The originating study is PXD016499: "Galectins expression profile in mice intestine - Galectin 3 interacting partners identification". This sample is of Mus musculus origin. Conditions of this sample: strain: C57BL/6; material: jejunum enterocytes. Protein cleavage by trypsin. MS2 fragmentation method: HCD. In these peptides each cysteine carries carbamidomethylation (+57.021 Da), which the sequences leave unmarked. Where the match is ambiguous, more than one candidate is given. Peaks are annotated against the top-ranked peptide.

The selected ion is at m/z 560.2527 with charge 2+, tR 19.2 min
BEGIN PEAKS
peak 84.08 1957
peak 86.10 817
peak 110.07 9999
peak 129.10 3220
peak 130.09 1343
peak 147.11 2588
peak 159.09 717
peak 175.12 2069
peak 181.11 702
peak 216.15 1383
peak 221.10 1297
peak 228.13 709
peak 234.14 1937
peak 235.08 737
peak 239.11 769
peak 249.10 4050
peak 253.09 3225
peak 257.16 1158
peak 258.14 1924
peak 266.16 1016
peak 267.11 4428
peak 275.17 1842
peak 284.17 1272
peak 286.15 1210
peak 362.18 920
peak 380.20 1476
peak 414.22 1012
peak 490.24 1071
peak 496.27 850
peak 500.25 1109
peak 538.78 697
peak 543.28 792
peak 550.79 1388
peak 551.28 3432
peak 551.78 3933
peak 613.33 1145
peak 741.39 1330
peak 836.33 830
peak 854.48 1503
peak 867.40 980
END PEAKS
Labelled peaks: {"y1": 147.11, "y2": 284.17, "y7": 867.40, "b2": 253.09, "b7": 836.33, "y1-H2O": 129.10, "y1-NH3": 130.09, "y2-H2O": 266.16, "b2-H2O": 235.08, "Imm-K-NH3": 84.08, "Imm-H": 110.07, "Imm-W": 159.09}
Rank 1: HN(+0.98)GPENWHK
Assignment confidence: 55%